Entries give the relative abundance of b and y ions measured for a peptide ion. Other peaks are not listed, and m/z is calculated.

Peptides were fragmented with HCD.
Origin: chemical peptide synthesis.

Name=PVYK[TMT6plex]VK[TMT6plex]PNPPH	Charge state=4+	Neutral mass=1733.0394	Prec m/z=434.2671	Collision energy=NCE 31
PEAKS
156.0768 = 969 y1+,
197.1284 = 230 b2+,
253.1295 = 210 y2+,
281.1426 = 10 y5++,
350.1823 = 999 y3+,
359.2285 = 400 b4++,
360.1918 = 40 b3+,
391.9302 = 320 b6+++,
408.7627 = 80 b5++,
424.2811 = 30 b7+++,
458.9589 = 80 y8+++,
459.7716 = 90 y6++,
462.2954 = 80 b8+++,
464.2252 = 40 y4+,
509.3058 = 70 y7++,
513.3134 = 519 y9+++,
546.3362 = 210 y10+++,
561.2780 = 160 y5+,
587.3916 = 230 b6++,
692.9395 = 30 b8++

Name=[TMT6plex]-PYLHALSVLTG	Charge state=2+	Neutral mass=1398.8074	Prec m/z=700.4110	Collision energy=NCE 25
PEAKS
177.0870 = 61 y2+,
290.1711 = 76 y3+,
406.2368 = 272 b5++,
462.7789 = 424 b6++,
506.2949 = 711 b7++,
555.8291 = 560 b8++,
603.3704 = 61 b3+,
612.3711 = 999 b9++,
662.8950 = 575 b10++,
740.4293 = 61 b4+,
811.4664 = 121 b5+,
924.5505 = 106 b6+

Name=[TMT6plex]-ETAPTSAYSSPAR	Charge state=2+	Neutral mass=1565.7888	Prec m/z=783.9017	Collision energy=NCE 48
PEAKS
175.1190 = 729 y1+,
246.1561 = 40 y2+,
343.2088 = 300 y3+,
359.2128 = 999 b1+,
376.1903 = 20 y7++,
430.2408 = 150 y4+,
460.2605 = 779 b2+,
517.2729 = 90 y5+,
531.2976 = 819 b3+,
628.3503 = 30 b4+,
680.3362 = 90 y6+,
729.3980 = 130 b5+,
751.3734 = 70 y7+,
816.4301 = 220 b6+,
838.4053 = 90 y8+,
887.4672 = 170 b7+,
939.4531 = 50 y9+,
1036.5059 = 150 y10+,
1050.5305 = 30 b8+,
1107.5430 = 60 y11+,
1208.5906 = 90 y12+

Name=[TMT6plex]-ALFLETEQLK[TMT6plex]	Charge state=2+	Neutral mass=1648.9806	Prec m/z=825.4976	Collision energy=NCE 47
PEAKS
301.2073 = 999 b1+,
376.2757 = 260 y1+,
414.2914 = 739 b2+,
489.3598 = 110 y2+,
561.3598 = 490 b3+,
617.4184 = 50 y3+,
674.4438 = 150 b4+,
746.4610 = 30 y4+,
803.4865 = 140 b5+,
847.5087 = 30 y5+,
904.5341 = 40 b6+,
976.5513 = 20 y6+,
1033.5768 = 20 b7+